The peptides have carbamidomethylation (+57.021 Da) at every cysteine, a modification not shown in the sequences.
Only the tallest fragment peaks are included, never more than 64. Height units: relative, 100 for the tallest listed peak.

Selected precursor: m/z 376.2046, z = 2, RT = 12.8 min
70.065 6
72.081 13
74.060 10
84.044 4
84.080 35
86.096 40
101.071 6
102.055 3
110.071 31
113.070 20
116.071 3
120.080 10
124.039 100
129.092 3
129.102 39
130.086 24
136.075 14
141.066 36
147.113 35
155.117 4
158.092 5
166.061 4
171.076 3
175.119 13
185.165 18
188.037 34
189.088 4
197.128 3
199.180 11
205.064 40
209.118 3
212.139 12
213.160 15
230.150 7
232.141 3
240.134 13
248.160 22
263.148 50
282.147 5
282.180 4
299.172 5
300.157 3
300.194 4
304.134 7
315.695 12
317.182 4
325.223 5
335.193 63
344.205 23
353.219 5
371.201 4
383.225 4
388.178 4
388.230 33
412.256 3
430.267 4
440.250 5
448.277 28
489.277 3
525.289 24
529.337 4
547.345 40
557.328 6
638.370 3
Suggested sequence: GM(ox)VISTK, 99%
Formula: C31H58N8O11S
Theoretical neutral mass: 750.3946 Da
Bond coverage: 5 of 6
Protein: Small ribosomal subunit protein uS17 (RPS11, A0A125YQR6)
Taxon: Toxoplasma gondii
Order not shown by the fragments: G1-M2
Fragment assignments:
- 147.113: y1
- 248.160: y2
- 335.193: y3
- 448.277: y4
- 547.345: y5
- 205.064: b2
- 304.134: b3
- 129.102: y1-H2O
- 130.086: y1-NH3
- 230.150: y2-H2O
- 317.182: y3-H2O
- 430.267: y4-H2O
- 529.337: y5-H2O
- 141.066: b2-CH4SO
- 240.134: b3-CH4SO
- 353.219: b4-CH4SO
- 440.250: b5-CH4SO
- 344.205: precursor-CH4SO 2+
- 282.180: int. VIS-H2O
- 300.194: int. VIS
- 72.081: V immonium
- 74.060: T immonium
- 84.080: K-NH3 immonium
- 86.096: L/I immonium

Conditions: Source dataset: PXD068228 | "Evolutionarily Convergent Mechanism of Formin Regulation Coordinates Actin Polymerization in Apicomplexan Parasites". The biological material was derived from Toxoplasma gondii ME49. Bead-bound proteins boiled in reducing buffer, partly separated on 12% Bis-Tris gel, Coomassie-stained, excised, reduced, alkylated, trypsin-digested in gel; 2 h C18 nanoLC on Orbitrap Eclipse, data-dependent HCD MS2. Recorded for this sample: strain: ME49; extract: in-gel tryptic digest. enzyme=trypsin. Acquisition was done on Orbitrap Eclipse.